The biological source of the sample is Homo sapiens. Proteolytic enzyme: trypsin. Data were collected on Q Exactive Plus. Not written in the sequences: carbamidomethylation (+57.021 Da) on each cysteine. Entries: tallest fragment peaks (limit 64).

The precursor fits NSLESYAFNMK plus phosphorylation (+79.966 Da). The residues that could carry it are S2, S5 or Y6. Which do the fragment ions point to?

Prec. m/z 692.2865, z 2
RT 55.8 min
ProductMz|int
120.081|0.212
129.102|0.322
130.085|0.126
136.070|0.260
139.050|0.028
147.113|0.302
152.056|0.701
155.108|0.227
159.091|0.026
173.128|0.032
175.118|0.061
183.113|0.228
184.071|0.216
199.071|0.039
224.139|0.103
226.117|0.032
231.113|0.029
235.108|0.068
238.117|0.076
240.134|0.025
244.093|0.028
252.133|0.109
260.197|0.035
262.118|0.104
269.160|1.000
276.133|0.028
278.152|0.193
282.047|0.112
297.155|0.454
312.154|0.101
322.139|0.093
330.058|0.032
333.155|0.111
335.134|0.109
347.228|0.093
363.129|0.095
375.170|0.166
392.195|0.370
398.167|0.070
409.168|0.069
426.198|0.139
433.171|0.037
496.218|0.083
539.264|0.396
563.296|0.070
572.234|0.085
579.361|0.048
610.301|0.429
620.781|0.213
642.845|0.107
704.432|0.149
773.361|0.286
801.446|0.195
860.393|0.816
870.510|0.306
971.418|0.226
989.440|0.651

The site that agrees with b2+ at 282.047, y7+ at 860.393 and y8+ at 989.440 is S2 and not S5. Checked against y6+ at 773.361, y7+ at 860.393 and y8+ at 989.440: S2 fits, no fit for Y6. The modification is assigned to S2: NS(ph)LESYAFNMK.

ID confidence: secure
What each peak is: immonium F 120.081; y1-H2O+ 129.102; y1-NH3+ 130.085; y1+ 147.113; b2-H3PO4+ 184.071; YA internal 235.108; FN internal 262.118; y2+ 278.152; b2+ 282.047; b3-H3PO4+ 297.155; SYA internal 322.139; AFN internal 333.155; y3-NH3+ 375.170; y3+ 392.195; b4-H3PO4+ 426.198; YAFN internal 496.218; y4+ 539.264; y5+ 610.301; y6+ 773.361; y7+ 860.393; y8-H2O+ 971.418; y8+ 989.440